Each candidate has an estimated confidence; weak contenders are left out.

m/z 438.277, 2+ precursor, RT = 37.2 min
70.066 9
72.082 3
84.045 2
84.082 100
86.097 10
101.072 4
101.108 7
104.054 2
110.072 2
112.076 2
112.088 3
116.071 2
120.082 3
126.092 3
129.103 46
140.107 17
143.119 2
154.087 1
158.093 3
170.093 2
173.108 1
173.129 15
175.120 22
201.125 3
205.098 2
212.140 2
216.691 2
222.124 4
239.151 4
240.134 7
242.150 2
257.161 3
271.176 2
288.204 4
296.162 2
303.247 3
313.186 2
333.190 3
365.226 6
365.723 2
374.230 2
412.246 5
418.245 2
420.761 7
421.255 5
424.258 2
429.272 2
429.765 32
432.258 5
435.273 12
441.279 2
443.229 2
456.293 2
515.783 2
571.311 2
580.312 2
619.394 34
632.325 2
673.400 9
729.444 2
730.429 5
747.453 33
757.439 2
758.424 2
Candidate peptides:
- KGAK[Propionyl]FLR, probability 90%
Modifications: propionylation on K4 | Chemical formula: C41H70N12O9 | Share of listed intensity explained: 63% | Bonds covered: 5 of 6 | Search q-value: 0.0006 | Protein match: Protein NDNF (NDNF, Q8TB73) | Location: 358-364 | Protein's organism: Homo sapiens
Labelled peaks:
70.066 9 unassigned
72.082 3 unassigned
84.045 2 unassigned
84.082 100 imm. K-NH3
86.097 10 imm. L/I
101.072 4 unassigned
101.108 7 a1
104.054 2 unassigned
110.072 2 unassigned
112.076 2 unassigned
112.088 3 imm. R-NH3
116.071 2 unassigned
120.082 3 imm. F
126.092 3 unassigned
129.103 46 unassigned
140.107 17 unassigned
143.119 2 unassigned
154.087 1 unassigned
158.093 3 y1-NH3
170.093 2 unassigned
173.108 1 unassigned
173.129 15 unassigned
175.120 22 y1
201.125 3 unassigned
205.098 2 unassigned
212.140 2 b4-H2O²⁺
216.691 2 unassigned
222.124 4 unassigned
239.151 4 b3-H2O
240.134 7 b3-NH3
242.150 2 unassigned
257.161 3 b3
271.176 2 y2-NH3
288.204 4 y2
296.162 2 unassigned
303.247 3 unassigned
313.186 2 internal GAK[Propionyl]
333.190 3 unassigned
365.226 6 unassigned
365.723 2 unassigned
374.230 2 y6²⁺
412.246 5 unassigned
418.245 2 y3-NH3
420.761 7 unassigned
421.255 5 unassigned
424.258 2 b4-NH3
429.272 2 precursor-H2O²⁺
429.765 32 precursor-NH3²⁺
432.258 5 unassigned
435.273 12 y3
441.279 2 b4
443.229 2 unassigned
456.293 2 unassigned
515.783 2 unassigned
571.311 2 unassigned
580.312 2 unassigned
619.394 34 y4
632.325 2 unassigned
673.400 9 y5-NH3
729.444 2 unassigned
730.429 5 y6-NH3
747.453 33 y6
757.439 2 unassigned
758.424 2 unassigned

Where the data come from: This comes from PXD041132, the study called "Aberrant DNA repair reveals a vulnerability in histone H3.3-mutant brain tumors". In terms of species, the sample is from Homo sapiens. Sample conditions: strain: U2OS; material: cells (histone gel bands from total extract). Protease used: trypsin. MS2 spectra: HCD, acquired on Q Exactive HF.